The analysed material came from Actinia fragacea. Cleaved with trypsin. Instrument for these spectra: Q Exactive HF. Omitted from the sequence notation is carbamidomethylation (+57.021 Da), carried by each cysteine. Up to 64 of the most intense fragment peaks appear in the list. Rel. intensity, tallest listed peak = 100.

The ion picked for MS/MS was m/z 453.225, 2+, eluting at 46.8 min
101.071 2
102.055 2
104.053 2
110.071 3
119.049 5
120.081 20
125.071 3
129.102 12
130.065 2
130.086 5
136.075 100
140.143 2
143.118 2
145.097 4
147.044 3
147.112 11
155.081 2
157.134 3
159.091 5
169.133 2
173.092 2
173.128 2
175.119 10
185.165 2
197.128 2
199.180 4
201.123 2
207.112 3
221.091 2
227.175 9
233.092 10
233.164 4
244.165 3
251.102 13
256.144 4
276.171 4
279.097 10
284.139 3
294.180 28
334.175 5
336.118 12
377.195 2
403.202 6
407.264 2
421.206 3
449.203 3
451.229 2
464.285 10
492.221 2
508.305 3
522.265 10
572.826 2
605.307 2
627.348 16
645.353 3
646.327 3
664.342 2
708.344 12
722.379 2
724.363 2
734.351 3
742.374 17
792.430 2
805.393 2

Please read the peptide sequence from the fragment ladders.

With m/z 453.225 and charge 2+, the precursor has a neutral mass of 904.435 Da.

y series, C-terminal end first, starting from the mass of water plus a proton (19.018):
y1 147.112: +128.094 = K
y2 294.180: +147.068 = F
y3 407.264: +113.084 = L/I
y4 464.285: +57.021 = G
y5 627.348: +163.063 = Y
y6 742.374: +115.026 = D
From the end of the y ladder to the whole peptide (MH+): 163.07 = Y

The matched peptide is YDYGIFK, calculated mass 904.433 Da. Caveat: nothing in these steps tells L from I.

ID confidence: 0.99
Fragment assignments:
136.075	immonium Y
294.180	y2
120.081	immonium F
742.374	y6
627.348	y5
251.102	a2
129.102	y1-H2O
336.118	int. DYG
147.112	y1
279.097	b2
464.285	y4
130.086	y1-NH3
334.175	int. YGI
276.171	y2-H2O
449.203	int. DYGI
221.091	int. YG
407.264	y3
724.363	y6-H2O